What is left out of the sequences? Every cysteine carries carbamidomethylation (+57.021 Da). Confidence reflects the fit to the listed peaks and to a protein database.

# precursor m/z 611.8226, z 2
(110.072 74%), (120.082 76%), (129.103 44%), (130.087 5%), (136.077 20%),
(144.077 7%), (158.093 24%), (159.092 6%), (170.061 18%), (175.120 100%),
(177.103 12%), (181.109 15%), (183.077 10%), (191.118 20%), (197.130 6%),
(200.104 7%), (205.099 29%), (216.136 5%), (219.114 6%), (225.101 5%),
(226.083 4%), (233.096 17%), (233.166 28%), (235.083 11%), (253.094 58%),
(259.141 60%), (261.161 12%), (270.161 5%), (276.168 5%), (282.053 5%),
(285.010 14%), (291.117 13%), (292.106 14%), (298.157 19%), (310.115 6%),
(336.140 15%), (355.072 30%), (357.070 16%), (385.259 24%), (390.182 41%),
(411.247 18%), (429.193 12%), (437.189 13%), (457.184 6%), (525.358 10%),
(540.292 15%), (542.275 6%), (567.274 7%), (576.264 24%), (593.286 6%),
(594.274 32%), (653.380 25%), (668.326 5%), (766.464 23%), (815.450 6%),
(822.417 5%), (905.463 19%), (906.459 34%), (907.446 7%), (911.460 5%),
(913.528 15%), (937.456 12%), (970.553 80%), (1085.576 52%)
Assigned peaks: 175.12 y1, 411.25 y3, 540.29 y4, 653.38 y5, 766.46 y6, 913.53 y7, 970.55 y8, 1085.58 y9, 253.09 b2, 310.12 b3, 457.18 b4, 911.46 b8, 158.09 y1-NH3, 235.08 b2-H2O, 292.11 b3-H2O, 225.10 a2, 429.19 a4, 177.10 int GF-CO, 205.10 int GF, 233.17 int FL-CO, 261.16 int FL, 110.07 immonium H, 120.08 immonium F
Leading candidate: HDGFLLEVHR
P(correct): 0.99
Modified residues: none
Molecular formula: C55H83N17O15
Theoretical neutral mass: 1221.6255 Da
Mass error: +4.2 ppm
Protein: Centrosomal protein of 76 kDa (CEP76, Q8TAP6)
Protein's organism: Homo sapiens
Measured neutral mass: 1221.631 Da
Order taken from the database: none

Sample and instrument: Species: Homo sapiens. The spectra were recorded with HCD fragmentation.